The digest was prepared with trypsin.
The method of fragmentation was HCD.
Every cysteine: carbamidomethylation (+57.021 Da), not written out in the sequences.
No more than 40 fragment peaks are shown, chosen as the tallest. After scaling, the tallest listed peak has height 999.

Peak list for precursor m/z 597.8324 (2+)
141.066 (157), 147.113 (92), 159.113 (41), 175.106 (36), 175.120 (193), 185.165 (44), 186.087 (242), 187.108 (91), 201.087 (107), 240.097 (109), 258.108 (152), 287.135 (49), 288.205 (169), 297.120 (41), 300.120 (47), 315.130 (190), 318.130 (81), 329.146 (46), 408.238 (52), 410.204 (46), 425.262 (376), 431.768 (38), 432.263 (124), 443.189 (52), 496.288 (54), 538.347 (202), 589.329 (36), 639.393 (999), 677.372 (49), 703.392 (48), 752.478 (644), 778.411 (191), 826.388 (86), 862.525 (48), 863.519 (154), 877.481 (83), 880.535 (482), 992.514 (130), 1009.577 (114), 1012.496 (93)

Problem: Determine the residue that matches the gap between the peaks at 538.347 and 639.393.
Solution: A gap of 101.046 fits threonine (T), residue mass 101.048.

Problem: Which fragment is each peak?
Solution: 639.393 = y5; 752.478 = y6; 880.535 = y7; 425.262 = y3; 186.087 = b3; 538.347 = y4; 175.120 = y1; 315.130 = b4; 288.205 = y2; 258.108 = int. EQ; 432.263 = y7-NH3^2; 1009.577 = y8; 240.097 = int. EQ-H2O; 201.087 = int. AE; 496.288 = y8-H2O^2; 443.189 = b5; 408.238 = y3-NH3; 287.135 = a4; 862.525 = y7-H2O; 329.146 = int. AEQ; 297.120 = b4-H2O; 431.768 = y7-H2O^2

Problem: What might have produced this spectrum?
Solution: GGAEQITIHLR (very strong, 99%)